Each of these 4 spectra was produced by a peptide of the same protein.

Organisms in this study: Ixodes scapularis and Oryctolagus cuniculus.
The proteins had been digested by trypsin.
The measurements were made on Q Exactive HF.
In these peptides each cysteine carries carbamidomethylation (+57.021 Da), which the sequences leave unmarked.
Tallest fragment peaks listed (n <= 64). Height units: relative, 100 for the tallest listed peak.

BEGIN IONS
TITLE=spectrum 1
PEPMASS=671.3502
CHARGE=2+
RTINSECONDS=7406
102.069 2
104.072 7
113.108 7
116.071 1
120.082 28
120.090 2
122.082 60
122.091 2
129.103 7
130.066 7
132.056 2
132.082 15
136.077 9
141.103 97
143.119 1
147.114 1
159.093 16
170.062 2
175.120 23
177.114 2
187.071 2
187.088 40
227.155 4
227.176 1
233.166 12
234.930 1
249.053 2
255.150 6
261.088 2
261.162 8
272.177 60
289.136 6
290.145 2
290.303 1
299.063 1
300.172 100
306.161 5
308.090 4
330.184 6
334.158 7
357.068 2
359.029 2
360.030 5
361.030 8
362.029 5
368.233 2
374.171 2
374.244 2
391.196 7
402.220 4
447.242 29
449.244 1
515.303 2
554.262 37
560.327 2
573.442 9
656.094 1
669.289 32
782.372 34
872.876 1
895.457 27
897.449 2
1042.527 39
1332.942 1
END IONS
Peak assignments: 300.17 = b(2); 272.18 = a(2); 1042.53 = y(8); 554.26 = y(4); 782.37 = y(6); 669.29 = y(5); 447.24 = b(3); 120.08 = immonium F; 895.46 = y(7); 175.12 = y(1); 159.09 = immonium W; 233.17 = int(FL-CO); 136.08 = immonium Y; 261.16 = int(FL); 334.16 = int(WF); 391.20 = y(3); 306.16 = int(WF-CO); 560.33 = b(4); 290.15 = y(2); 374.17 = y(3)-NH3; 374.24 = int(FLL); 227.18 = int(LL)
Candidate: LWFLLDYTDR (secure)

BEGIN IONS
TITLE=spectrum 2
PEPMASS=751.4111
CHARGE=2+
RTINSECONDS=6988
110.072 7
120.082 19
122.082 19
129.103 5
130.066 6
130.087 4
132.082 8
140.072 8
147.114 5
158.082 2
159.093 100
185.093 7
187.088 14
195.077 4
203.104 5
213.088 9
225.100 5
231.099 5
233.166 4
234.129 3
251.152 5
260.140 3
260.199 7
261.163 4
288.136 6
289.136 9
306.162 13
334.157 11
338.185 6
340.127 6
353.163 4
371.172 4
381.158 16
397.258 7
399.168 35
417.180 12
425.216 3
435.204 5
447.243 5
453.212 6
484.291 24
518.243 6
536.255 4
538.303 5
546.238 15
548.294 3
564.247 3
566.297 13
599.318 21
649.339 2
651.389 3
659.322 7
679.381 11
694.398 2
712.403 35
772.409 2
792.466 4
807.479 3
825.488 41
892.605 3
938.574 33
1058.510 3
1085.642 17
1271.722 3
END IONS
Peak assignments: 159.09 = immonium W; 825.49 = y(7); 399.17 = b(3)-H2O; 712.40 = y(6); 938.57 = y(8); 484.29 = y(4); 599.32 = y(5); 120.08 = immonium F; 1085.64 = y(9); 546.24 = b(4)-H2O; 306.16 = int(WF-CO); 417.18 = b(3); 334.16 = int(WF); 213.09 = b(2)-H2O; 659.32 = b(5)-H2O; 260.20 = y(2); 397.26 = y(3); 110.07 = immonium H; 453.21 = int(LDSH); 338.19 = int(SHL); 288.14 = int(TW); 340.13 = int(DSH); 225.10 = int(SH); 129.10 = y(1)-H2O; 447.24 = int(WFL); 435.20 = int(TWF); 231.10 = b(2); 147.11 = y(1); 251.15 = int(HL); 203.10 = a(2); 130.09 = y(1)-NH3; 261.16 = int(FL); 233.17 = int(FL-CO); 536.26 = a(4); 564.25 = b(4); 260.14 = int(TW-CO); 548.29 = int(TWFL); 1271.72 = y(10); 807.48 = y(7)-H2O; 694.40 = y(6)-H2O; 772.41 = b(6)-H2O
Candidate: ETWFLLLDSHLK (secure)

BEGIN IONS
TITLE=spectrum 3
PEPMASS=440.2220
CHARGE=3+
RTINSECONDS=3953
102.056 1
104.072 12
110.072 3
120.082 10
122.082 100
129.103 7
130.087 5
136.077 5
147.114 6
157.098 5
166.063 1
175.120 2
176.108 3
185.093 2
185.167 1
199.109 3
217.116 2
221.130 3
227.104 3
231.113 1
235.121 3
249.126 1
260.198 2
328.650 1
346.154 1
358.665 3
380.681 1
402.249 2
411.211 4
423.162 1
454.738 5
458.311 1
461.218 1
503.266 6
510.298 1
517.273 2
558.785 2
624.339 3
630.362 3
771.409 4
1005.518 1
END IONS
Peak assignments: 120.08 = immonium F; 129.10 = y(1)-H2O; 147.11 = y(1); 503.27 = y(8)²⁺; 454.74 = y(7)²⁺; 157.10 = a(2); 136.08 = immonium Y; 130.09 = y(1)-NH3; 411.21 = y(10)³⁺; 771.41 = y(6); 110.07 = immonium H; 624.34 = y(5); 185.09 = b(2); 558.79 = y(9)-H2O²⁺; 260.20 = y(2); 461.22 = int(PEPH); 1005.52 = y(8); 510.30 = y(4); 102.06 = immonium E
Candidate: SPEPHFNSYIK (secure)

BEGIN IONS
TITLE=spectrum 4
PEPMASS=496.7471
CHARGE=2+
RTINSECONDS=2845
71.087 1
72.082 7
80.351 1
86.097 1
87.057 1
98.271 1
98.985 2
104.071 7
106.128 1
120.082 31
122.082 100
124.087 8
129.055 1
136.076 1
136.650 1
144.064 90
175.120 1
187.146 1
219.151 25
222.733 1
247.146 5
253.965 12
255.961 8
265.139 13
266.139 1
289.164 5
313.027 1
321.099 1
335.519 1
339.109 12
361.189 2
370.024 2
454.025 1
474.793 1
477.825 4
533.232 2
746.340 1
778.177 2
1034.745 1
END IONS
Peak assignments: 120.08 = immonium F; 219.15 = a(2); 72.08 = immonium V; 289.16 = y(2); 247.15 = b(2); 361.19 = b(3); 533.23 = y(4); 746.34 = y(6); 175.12 = y(1); 87.06 = immonium N
Candidate: FVNVEDNR (secure)

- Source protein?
  Secreted protein, putative (8033134, B7PY91, Ixodes scapularis).

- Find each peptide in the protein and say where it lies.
  ETWFLLLDSHLK (60-71), FVNVEDNR (236-243), LWFLLDYTDR (275-284), SPEPHFNSYIK (292-302).

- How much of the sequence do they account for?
  Coverage = 41/330 residues = 12%.